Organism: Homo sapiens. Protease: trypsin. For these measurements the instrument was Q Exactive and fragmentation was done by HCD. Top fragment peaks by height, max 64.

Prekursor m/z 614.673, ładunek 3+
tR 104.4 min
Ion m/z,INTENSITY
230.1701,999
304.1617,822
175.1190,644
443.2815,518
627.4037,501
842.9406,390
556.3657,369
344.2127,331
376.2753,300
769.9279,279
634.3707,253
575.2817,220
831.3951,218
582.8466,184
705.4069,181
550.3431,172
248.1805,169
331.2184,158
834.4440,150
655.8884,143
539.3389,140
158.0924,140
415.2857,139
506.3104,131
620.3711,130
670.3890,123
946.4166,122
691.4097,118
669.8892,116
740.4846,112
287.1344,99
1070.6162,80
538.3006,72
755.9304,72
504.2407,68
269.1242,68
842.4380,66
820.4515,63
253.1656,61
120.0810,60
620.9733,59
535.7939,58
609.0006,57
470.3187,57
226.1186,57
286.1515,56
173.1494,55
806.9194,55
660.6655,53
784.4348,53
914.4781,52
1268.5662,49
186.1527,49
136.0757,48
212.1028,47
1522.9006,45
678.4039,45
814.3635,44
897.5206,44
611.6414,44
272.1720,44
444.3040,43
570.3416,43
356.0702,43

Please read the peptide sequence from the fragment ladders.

Converting the precursor at m/z 614.673 (3+) to neutral mass gives 1840.997 Da.

y ladder as read from the C-terminus, with water plus a proton (19.018) as the base:
y1 175.1190: +156.1012 = R
y2 304.1617: +129.0427 = E
y4 504.2407: +200.0790 = a gap that may be A + E (this step gives no order)
y5 575.2817: +71.0410 = A
y7 831.3951: +256.1134 = perhaps Q + Q
y8 946.4166: +115.0215 = D
Remainder from the last y ion to MH+: 895.59 = a gap of unknown composition

b ladder as read from the N-terminus, with a proton (1.007) as the base:
b1 344.2127: +343.2054 = N with the terminal +229.16
b2 443.2815: +99.0688 = V
b3 556.3657: +113.0842 = L/I
b4 627.4037: +71.0380 = A
b5 740.4846: +113.0809 = L/I

The complement of y 946.4166 lies 156.11 from b 740.4846: R

That gives (tmt)-NVLALRD[256.1134 Da]A[200.0790 Da]ER; these steps do not settle the rest. Mass does not tell L from I, so L stands for either.

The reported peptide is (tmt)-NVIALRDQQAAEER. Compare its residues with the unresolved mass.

256.1134 Da is QQ, whose residues add up to 256.117.
200.0790 Da is AE, whose residues add up to 200.080.
Its calculated mass is 1840.996 Da, and the precursor gives 1840.997.

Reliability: 0.99
Ion assignments:
- y1, 175.1190
- y2, 304.1617
- y4, 504.2407
- y5, 575.2817
- y7, 831.3951
- y8, 946.4166
- b1, 344.2127
- b2, 443.2815
- b3, 556.3657
- b4, 627.4037
- b5, 740.4846
- b7^2, 506.3104
- b8^2, 570.3416
- b9^2, 634.3707
- b10^2, 669.8892
- b11^2, 705.4069
- b12^2, 769.9279
- b13^2, 834.4440
- y1-NH3, 158.0924
- y2-H2O, 286.1515
- y2-NH3, 287.1344
- y7-NH3, 814.3635
- b3-NH3, 539.3389
- a2, 415.2857
- precursor-NH3^3, 609.0006
- intact tag, 230.1701
- b10^2 isotope, 670.3890